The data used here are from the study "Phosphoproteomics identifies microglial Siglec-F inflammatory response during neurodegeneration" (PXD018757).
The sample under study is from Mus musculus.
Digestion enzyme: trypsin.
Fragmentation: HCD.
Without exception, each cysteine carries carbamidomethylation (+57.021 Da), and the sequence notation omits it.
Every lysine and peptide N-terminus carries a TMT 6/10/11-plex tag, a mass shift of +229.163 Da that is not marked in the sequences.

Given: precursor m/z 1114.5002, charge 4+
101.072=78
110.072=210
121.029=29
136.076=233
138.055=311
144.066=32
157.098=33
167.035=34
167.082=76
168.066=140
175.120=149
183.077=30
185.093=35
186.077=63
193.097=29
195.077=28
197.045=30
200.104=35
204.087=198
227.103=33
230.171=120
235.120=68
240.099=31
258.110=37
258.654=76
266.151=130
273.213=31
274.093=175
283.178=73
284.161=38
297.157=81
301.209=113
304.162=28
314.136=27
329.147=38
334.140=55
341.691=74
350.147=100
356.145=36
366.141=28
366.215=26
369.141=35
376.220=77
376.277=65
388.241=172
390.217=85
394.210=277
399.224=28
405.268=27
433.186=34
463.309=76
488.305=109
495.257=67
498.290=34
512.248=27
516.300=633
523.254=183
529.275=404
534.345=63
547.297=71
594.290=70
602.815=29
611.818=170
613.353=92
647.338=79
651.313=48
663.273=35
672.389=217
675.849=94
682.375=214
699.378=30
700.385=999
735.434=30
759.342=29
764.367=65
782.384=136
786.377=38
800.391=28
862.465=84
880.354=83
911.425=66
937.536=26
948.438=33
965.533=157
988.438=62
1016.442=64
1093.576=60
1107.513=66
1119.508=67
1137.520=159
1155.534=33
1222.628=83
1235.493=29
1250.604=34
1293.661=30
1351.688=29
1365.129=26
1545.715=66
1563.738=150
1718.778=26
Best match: ASQPSPPAQEAGYSTLAQSYT(+79.97)PDHPSELPEEPSS(+79.97)PQER
Certainty: outside chance, 30%
Other possibilities: ASQPSPPAQEAGYSTLAQS(+79.97)YTPDHPSELPEEPSS(+79.97)PQER (outside chance, 10%); ASQPSPPAQEAGYSTLAQSY(+79.97)TPDHPSELPEEPSS(+79.97)PQER (outside chance, 10%); ASQPSPPAQEAGYS(+79.97)TLAQSYTPDHPSELPEEPSS(+79.97)PQER (outside chance, 10%)
Measured neutral mass: 4453.972 Da
Explained peaks under the best match: {"101.072": "Q immonium", "110.072": "H immonium", "136.076": "Y immonium", "157.098": "int PS-28", "167.082": "int PS-18", "175.120": "y1", "185.093": "int PS", "200.104": "int AQ", "227.103": "int PE", "230.171": "tag ion", "235.120": "int HP", "240.099": "int QE-18", "258.110": "int QE", "266.151": "int PPA", "273.213": "a1", "297.157": "int PAQ", "301.209": "b1", "304.162": "y2", "314.136": "int PSE", "329.147": "int AQE", "350.147": "int PDH", "356.145": "int PEE", "388.241": "b2", "394.210": "int PPAQ", "488.305": "a3", "498.290": "b3-18", "512.248": "y4-17", "516.300": "b3", "523.254": "int PPAQE", "529.275": "y4", "594.290": "int PPAQEA", "613.353": "b4", "663.273": "int PDHPSE", "672.389": "a5", "682.375": "b5-18", "700.385": "b5", "782.384": "y7-98", "880.354": "y7", "911.425": "y8-98", "937.536": "a8", "965.533": "b8", "1137.520": "y10-98", "1222.628": "b10", "1235.493": "y10", "1250.604": "y11-98", "1293.661": "b11", "1563.738": "y14-98"}